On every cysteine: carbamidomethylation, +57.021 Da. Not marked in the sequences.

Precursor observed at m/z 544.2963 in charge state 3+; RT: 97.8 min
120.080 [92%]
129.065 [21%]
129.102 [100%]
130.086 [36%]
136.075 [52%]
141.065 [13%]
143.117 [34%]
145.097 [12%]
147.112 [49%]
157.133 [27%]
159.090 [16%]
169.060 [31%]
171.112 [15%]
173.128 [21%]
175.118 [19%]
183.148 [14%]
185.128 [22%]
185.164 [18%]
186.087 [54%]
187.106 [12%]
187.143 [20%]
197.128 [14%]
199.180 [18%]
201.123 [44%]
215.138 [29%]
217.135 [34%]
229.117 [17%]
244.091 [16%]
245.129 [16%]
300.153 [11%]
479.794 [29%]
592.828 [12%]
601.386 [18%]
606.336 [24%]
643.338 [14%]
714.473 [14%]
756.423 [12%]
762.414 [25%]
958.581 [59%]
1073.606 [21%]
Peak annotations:
y1-H2O: 129.10
imm. F: 120.08
y8: 958.58
b2: 186.09
y1: 147.11
y1-NH3: 130.09
b2-NH3: 169.06
y8++: 479.79
y9: 1073.61
y10-NH3++: 592.83
What it could be:
- GQMLQDPFLNALRK [strong, 90%]
Modifications: none
Measured neutral mass: 1629.867 Da

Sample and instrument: Palaeoproteomic analysis of dental calculus from premodern commoners buried in an urban cemetery, used to identify dietary proteins and assess the accessibility of food items. Calculus from each individual was extracted separately, and EDTA and pellet fractions were analysed by LC-MS/MS alongside bone collagen stable isotope analysis. Sample details: organism: Homo sapiens; material: dental calculus (archaeological). Protease used: trypsin. The instrument was Q Exactive Plus, and the fragmentation method was HCD.